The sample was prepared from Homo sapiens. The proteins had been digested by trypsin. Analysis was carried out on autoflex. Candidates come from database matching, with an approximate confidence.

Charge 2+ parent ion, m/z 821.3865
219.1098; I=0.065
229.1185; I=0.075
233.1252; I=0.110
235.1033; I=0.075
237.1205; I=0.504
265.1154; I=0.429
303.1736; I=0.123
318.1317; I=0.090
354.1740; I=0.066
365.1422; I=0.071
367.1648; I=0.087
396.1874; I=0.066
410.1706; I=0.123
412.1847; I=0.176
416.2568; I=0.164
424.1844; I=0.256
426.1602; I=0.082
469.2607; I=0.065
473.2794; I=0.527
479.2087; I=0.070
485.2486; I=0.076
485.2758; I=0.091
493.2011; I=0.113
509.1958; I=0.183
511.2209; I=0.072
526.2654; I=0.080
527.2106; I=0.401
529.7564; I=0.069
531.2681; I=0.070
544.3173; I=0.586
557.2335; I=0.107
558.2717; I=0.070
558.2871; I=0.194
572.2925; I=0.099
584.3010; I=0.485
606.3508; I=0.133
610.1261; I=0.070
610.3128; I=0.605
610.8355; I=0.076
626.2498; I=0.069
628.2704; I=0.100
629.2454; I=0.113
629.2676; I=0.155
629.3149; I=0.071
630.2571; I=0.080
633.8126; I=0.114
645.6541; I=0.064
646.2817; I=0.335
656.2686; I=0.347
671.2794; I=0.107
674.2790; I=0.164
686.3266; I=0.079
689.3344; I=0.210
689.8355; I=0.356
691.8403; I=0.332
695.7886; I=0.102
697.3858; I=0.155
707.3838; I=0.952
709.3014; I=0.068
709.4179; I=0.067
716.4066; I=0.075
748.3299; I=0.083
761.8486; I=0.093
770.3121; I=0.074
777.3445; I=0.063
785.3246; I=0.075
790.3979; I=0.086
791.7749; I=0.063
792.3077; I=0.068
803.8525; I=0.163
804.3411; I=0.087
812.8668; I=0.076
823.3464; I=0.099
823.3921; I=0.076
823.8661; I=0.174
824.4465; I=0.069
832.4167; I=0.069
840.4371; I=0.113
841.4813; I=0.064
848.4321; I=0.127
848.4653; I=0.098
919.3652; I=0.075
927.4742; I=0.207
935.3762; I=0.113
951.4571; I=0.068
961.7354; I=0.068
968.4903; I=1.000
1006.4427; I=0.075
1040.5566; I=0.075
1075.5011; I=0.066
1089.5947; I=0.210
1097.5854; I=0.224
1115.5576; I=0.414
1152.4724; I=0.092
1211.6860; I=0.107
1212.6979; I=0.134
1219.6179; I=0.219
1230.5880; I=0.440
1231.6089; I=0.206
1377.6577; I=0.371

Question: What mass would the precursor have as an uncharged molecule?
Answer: 1640.758 Da = 2 × (m/z − 1.00728).

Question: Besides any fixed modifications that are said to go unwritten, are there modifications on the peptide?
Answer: No, nothing to report.

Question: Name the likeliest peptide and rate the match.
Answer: {"TYFDFFNYAGLQR": "very high, 99%"}

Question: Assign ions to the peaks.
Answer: 303.1736 is y2, 416.2568 is y3, 473.2794 is y4, 544.3173 is y5, 707.3838 is y6, 968.4903 is y8, 1115.5576 is y9, 558.2871 is y9++, 1230.5880 is y10, 1377.6577 is y11, 689.3344 is y11++, 265.1154 is b2, 412.1847 is b3, 527.2106 is b4, 674.2790 is b5, 935.3762 is b7, 951.4571 is y8-NH3, 761.8486 is y12-H2O++, 509.1958 is b4-H2O, 656.2686 is b5-H2O, 1152.4724 is b9-NH3, 237.1205 is a2, 646.2817 is a5, 812.8668 is parent-NH3++, 410.1706 is internal-FDF, 557.2335 is internal-FDFF